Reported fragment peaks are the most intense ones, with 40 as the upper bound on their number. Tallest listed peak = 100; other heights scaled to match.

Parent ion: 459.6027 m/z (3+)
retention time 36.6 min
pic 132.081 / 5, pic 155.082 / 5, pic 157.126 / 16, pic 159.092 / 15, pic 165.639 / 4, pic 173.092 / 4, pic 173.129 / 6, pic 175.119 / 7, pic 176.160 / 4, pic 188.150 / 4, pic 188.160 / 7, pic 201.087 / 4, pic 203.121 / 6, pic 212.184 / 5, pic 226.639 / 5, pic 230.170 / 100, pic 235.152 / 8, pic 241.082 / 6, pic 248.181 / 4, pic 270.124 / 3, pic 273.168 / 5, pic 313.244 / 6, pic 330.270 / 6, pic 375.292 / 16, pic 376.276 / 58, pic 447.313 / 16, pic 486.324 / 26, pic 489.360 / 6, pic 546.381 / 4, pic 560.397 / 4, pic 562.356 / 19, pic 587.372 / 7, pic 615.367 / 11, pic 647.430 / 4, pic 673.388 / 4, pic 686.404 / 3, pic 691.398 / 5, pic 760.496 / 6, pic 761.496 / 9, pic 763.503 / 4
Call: K(+229.16)QEAEWK(+229.16)
Probability: 80%
Could also be: n/a
Measured neutral mass: 1375.786 Da
Interpreted peaks: 159.09: W immonium, 230.17: tag ion, 235.15: b2-NH3++, 273.17: y2-NH3++, 330.27: a1, 376.28: y1, 486.32: b2, 562.36: y2, 587.37: a3, 615.37: b3, 673.39: y3-H2O, 686.40: b4, 691.40: y3

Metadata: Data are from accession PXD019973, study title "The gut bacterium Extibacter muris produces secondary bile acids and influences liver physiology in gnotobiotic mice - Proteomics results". The sample was prepared from Mus musculus. The sample: material: liver. The proteins had been digested by trypsin. The mass spectrometer used for acquisition was Q Exactive HF.